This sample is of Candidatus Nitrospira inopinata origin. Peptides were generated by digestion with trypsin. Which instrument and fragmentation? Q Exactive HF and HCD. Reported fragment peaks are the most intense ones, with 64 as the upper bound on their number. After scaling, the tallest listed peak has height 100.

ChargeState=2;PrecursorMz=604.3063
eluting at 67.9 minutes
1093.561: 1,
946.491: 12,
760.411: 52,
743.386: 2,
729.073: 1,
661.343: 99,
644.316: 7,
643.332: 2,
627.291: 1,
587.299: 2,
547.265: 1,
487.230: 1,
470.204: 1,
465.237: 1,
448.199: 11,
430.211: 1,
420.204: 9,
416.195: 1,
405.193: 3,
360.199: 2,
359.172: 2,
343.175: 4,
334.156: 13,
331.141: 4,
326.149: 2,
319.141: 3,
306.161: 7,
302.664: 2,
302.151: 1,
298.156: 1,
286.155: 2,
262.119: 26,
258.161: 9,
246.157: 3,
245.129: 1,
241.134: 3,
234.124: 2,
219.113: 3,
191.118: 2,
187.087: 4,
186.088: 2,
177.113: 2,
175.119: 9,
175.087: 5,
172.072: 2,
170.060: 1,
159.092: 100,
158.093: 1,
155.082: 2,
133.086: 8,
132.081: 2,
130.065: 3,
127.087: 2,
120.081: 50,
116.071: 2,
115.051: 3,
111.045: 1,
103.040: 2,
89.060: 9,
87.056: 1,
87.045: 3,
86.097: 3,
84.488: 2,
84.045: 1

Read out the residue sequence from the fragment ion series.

Precursor at m/z 604.3063 and 2+, hence neutral mass 1206.598 Da.

Reading the y ions from the C-terminus, with water plus a proton (19.018) as the start:
y1 175.119: +156.101 = R
y2 246.157: +71.038 = A
y3 360.199: +114.042 = N
y ion 661.343: +301.144 = unidentified residues
y ion 760.411: +99.068 = V
y ion 946.491: +186.080 = W
y ion 1093.561: +147.070 = F
How far from the last y ion to MH+? 114.04 = perhaps N, or G + G

We read the b series from the N-terminus, starting from a proton (1.007):
b ion 115.051: +114.044 = perhaps N, or G + G
b ion 262.119: +147.068 = F
b ion 448.199: +186.080 = W
b ion 547.265: +99.066 = V

Partial sequence: <gap 114.044>FWV<gap 301.144>NAR.

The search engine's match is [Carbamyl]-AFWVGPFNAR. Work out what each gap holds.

- [Carbamyl]-A: calculated 114.043, observed 114.044
- GPF: calculated 301.143, observed 301.144
Total: 1206.593 Da calculated, 1206.598 Da from the precursor.

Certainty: 90%
Labelled peaks: a1 (87.056); b1 (115.051); imm(F) (120.081); int(GP-28) (127.087); int(GP) (155.082); y1-17 (158.093); imm(W) (159.092); y1 (175.119); int(NA) (186.088); a2 (234.124); int(PF) (245.129); y2 (246.157); int(WV-28) (258.161); b2 (262.119); int(WV) (286.155); int(GPF) (302.151); y5^2 (302.664); int(FW-28) (306.161); int(FW) (334.156); y3-17 (343.175); int(PFN) (359.172); y3 (360.199); int(GPFN) (416.195); a3 (420.204); int(PFNA) (430.211); b3 (448.199); y8-17^2 (465.237); b4 (547.265); y5-17 (587.299); y6-17 (644.316); y6 (661.343); y7-17 (743.386); y7 (760.411); y8 (946.491); y9 (1093.561)